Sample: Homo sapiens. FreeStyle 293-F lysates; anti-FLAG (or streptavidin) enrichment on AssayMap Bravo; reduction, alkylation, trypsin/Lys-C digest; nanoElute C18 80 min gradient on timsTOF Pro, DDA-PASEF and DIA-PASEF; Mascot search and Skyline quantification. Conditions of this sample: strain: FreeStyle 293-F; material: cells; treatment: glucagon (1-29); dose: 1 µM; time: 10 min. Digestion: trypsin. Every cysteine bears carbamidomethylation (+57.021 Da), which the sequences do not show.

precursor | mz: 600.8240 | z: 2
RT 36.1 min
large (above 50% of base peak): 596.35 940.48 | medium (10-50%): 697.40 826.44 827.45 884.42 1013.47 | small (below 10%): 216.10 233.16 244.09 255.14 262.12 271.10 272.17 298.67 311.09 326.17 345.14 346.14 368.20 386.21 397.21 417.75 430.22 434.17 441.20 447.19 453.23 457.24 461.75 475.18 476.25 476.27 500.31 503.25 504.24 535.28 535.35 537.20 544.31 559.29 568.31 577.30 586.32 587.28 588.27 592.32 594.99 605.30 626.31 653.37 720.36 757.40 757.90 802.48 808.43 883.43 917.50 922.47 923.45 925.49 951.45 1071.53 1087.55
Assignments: 216.10: internal-NE-28 | 233.16: a2 | 244.09: internal-NE | 262.12: internal-FN | 272.17: y2 | 298.67: y5^2+ | 368.20: y3-18 | 386.21: y3 | 461.75: y8-18^2+ | 476.25: a4 | 504.24: b4 | 535.28: y9-18^2+ | 577.30: a5 | 587.28: b5-18 | 588.27: b5-17 | 596.35: y5 | 605.30: b5 | 697.40: y6 | 808.43: y7-18 | 826.44: y7 | 827.45: y7 M+1 | 922.47: y8-18 | 923.45: y8-17 | 940.48: y8 | 1087.55: y9
ID: IFNETPINPR [99%]
Calculated mass: 1199.6299 Da
Error: +3.0 ppm
Matched intensity: 68%
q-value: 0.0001
From protein: Coatomer subunit gamma-2 (COPG2, Q9UBF2)
Position in protein: 33-42
Organism: Homo sapiens
Measured neutral mass: 1199.633 Da
Order not shown by the fragments: P6-I7, P9-R10